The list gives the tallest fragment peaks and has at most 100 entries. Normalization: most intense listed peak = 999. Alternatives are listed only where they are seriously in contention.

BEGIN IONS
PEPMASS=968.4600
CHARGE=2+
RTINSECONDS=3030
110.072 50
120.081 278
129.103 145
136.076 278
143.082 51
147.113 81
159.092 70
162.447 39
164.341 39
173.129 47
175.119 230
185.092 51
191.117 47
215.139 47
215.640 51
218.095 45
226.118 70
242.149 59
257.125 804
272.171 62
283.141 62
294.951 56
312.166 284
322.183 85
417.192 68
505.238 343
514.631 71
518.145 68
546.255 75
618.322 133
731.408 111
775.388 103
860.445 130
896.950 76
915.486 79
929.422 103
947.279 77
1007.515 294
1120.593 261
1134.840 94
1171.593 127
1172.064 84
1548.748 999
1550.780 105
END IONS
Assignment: AANMPDSELFELISENR - 99%
Molecular formula: C82H130N22O30S; Calculated monoisotopic mass: 1934.9044 Da; Mass error: +0.5 ppm; Share of listed intensity explained: 58%; From protein: DNA polymerase epsilon catalytic subunit A (POLE, Q07864); Protein positions: 1021-1037; Taxon: Homo sapiens; Observed mass: 1934.905 Da
Assignments: 1548.75 -> y13, 257.13 -> b3, 505.24 -> y4, 1007.52 -> y8, 120.08 -> immonium F, 1120.59 -> y9, 175.12 -> y1, 618.32 -> y5, 860.45 -> y7, 731.41 -> y6, 929.42 -> b9, 143.08 -> b2

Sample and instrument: The sample was prepared from Homo sapiens. Peptides were generated by digestion with trypsin. Frag. method: HCD.